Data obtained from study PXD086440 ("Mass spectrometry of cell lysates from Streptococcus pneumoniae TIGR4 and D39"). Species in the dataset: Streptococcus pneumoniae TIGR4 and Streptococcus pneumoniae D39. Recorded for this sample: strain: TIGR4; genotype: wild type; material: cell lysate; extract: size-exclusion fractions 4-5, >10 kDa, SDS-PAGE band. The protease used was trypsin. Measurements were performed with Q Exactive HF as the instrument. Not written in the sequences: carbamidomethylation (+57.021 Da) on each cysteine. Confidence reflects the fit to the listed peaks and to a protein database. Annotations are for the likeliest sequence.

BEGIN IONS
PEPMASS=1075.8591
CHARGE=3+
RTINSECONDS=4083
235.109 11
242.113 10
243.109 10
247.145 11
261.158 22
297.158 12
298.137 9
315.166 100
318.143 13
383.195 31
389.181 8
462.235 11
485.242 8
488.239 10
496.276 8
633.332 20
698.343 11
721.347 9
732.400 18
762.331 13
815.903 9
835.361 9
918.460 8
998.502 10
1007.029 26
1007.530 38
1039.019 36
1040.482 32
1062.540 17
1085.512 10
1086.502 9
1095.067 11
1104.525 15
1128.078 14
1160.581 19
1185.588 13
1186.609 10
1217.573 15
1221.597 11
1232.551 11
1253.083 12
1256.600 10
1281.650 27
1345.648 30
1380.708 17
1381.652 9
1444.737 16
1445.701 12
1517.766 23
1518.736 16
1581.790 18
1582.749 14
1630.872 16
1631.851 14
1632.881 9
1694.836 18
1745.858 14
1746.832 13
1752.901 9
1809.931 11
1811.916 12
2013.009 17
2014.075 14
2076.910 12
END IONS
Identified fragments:
261.158	y2
762.331	y7
918.460	y8
1104.525	y10
1232.551	y11
1345.648	y12
1444.737	y13
1581.790	y14
1694.836	y15
1039.019	y19²⁺
1217.573	y22²⁺
315.166	b3
462.235	b4
721.347	b7
698.343	y7-CH4SO
1086.502	y10-H2O
1281.650	y12-CH4SO
1630.872	y15-CH4SO
1007.029	y19-CH4SO²⁺
1185.588	y22-CH4SO²⁺
297.158	b3-H2O
298.137	b3-NH3
1381.652	b26-NH3²⁺
383.195	int PAVD
496.276	int PAVDI
633.332	int PAVDIH
1007.530	y19-CH4SO²⁺ 13C
Proposed peptide: SQVFSTAADNQPAVDIHVLQGERPM(+15.99)AADNK (strong, 90%)
PTMs: oxidation on M25 | Error: +1.1 ppm | Backbone bonds with an ion: 14 of 29 | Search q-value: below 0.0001 | Species: Streptococcus pneumoniae | Residues the ladder does not order: S1-V3, S5-A7, D9-Q11, P12-D15, G21-E22, P24-D28, N29-K30